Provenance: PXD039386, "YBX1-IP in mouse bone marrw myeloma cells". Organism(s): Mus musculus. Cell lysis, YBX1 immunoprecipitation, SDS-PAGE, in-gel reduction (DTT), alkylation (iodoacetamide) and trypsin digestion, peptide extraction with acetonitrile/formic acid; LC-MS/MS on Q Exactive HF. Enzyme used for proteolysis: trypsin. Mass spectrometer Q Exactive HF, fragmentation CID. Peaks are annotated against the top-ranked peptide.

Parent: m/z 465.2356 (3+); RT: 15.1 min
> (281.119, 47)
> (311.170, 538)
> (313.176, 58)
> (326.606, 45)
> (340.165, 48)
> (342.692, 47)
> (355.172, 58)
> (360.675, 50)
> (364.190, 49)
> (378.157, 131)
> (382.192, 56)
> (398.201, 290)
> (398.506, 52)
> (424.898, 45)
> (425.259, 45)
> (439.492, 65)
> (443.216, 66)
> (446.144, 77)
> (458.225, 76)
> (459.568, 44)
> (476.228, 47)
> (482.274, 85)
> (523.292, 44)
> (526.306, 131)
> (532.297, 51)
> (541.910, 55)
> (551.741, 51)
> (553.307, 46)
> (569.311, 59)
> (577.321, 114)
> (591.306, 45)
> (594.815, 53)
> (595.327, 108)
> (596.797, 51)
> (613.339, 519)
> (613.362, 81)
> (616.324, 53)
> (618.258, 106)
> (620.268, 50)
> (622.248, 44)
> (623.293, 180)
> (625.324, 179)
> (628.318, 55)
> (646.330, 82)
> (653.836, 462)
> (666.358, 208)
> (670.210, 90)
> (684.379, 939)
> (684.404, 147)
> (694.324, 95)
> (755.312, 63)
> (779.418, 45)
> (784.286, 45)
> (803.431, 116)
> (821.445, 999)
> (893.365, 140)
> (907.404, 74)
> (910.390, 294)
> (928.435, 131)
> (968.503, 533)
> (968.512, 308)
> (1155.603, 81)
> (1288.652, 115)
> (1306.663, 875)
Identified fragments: 342.692 [y_6++], 425.259 [y_3], 526.306 [y_4], 532.297 [y_9-H2O++], 595.327 [y_5-H2O], 613.339 [y_5], 616.324 [y_11-H2O++], 625.324 [y_11++], 653.836 [y_12++], 684.379 [y_6], 803.431 [y_7-H2O], 821.445 [y_7], 968.503 [y_8], 1288.652 [y_12-H2O], 1306.663 [y_12]
Ranking:
1. SGN[Ammonia-loss]ALFHASTLHR 70%